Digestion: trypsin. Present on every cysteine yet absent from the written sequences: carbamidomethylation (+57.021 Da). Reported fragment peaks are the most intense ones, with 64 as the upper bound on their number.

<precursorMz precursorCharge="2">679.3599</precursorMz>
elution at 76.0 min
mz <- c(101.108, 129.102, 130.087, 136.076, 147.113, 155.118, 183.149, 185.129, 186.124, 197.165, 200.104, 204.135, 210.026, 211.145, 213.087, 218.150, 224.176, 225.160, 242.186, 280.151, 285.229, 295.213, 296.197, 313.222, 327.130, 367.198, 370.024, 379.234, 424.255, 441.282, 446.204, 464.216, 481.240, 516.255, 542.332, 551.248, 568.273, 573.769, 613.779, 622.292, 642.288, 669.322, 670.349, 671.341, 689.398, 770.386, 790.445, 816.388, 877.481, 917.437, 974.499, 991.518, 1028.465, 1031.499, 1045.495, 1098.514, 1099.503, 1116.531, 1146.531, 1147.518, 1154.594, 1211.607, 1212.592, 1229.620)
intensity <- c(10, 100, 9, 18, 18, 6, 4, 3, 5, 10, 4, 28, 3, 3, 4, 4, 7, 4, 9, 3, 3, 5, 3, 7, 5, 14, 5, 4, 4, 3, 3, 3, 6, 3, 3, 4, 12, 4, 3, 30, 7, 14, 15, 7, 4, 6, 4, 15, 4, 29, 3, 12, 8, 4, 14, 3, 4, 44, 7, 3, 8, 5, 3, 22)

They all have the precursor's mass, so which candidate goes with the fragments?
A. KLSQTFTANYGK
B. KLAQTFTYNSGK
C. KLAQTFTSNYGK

KLAQTFTSNYGK, candidate C.

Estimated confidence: high
Assigned peaks:
| m/z | ion |
|---|---|
| 101.108 | a1 |
| 129.102 | y1-H2O |
| 130.087 | y1-NH3 |
| 136.076 | immonium Y |
| 147.113 | y1 |
| 185.129 | internal LA |
| 186.124 | y2-H2O |
| 200.104 | internal AQ |
| 204.135 | y2 |
| 224.176 | b2-H2O |
| 225.160 | b2-NH3 |
| 242.186 | b2 |
| 285.229 | a3 |
| 295.213 | b3-H2O |
| 296.197 | b3-NH3 |
| 313.222 | b3 |
| 367.198 | y3 |
| 424.255 | b4-NH3 |
| 441.282 | b4 |
| 464.216 | y4-NH3 |
| 481.240 | y4 |
| 542.332 | b5 |
| 551.248 | y5-NH3 |
| 568.273 | y5 |
| 669.322 | y6 |
| 670.349 | p-H2O²⁺ |
| 689.398 | b6 |
| 790.445 | b7 |
| 816.388 | y7 |
| 877.481 | b8 |
| 917.437 | y8 |
| 974.499 | b9-NH3 |
| 991.518 | b9 |
| 1028.465 | y9-NH3 |
| 1045.495 | y9 |
| 1098.514 | y10-H2O |
| 1099.503 | y10-NH3 |
| 1116.531 | y10 |
| 1154.594 | b10 |
| 1211.607 | b11 |
| 1212.592 | y11-NH3 |
| 1229.620 | y11 |
Another precursor seems to contribute: LPDNFKTYCAK, charge 2, m/z 678.83; its peaks: b2 211.145, y2 218.150, y5 642.288, y6 770.386, y8 1031.499, y9 1146.531